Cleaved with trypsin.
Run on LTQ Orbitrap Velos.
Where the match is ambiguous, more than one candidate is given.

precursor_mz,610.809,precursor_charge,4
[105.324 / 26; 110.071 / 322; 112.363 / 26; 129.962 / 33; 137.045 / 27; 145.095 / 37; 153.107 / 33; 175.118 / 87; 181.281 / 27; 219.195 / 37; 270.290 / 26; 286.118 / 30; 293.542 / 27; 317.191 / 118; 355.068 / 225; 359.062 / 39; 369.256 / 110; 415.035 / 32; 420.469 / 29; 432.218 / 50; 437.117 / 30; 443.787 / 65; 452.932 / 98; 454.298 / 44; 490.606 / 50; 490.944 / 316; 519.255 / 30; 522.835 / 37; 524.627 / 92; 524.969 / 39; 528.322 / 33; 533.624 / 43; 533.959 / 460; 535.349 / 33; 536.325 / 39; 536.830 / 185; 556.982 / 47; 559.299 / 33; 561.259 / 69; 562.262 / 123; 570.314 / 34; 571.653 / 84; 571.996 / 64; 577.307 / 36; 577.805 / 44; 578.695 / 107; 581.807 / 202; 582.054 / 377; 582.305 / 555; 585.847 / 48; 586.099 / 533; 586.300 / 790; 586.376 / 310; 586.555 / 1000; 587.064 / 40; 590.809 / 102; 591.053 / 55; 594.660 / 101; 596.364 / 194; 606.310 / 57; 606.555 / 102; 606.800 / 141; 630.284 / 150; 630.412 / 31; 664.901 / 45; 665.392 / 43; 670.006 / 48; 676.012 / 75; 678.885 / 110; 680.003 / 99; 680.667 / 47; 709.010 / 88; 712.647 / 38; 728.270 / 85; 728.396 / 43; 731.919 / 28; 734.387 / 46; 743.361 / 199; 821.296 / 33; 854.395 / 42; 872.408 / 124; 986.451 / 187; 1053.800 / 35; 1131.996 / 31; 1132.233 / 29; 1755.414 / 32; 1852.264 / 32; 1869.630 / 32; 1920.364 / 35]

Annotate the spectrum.
b8^3 533.959; immonium H 110.071; b7^3 490.944; y7-H3PO4 743.361; y9-H3PO4 986.451; b4^2 536.830; y6-H3PO4 630.284; prec-NH3^4 isotope 606.800; y8-H3PO4 872.408; y10-H3PO4^2 562.262; y3 317.191; b1^2 369.256; b6^2 678.885; prec-NH3^4 606.555; b6^3 452.932; y1 175.118; b9^3 571.653; y5 561.259; y4 432.218; b4-NH3^2 528.322

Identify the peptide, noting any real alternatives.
{"(itraq8)-K(itraq8)TSFFHNELS(ph)EDAAR": "almost certain"}

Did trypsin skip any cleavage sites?
1: after K1.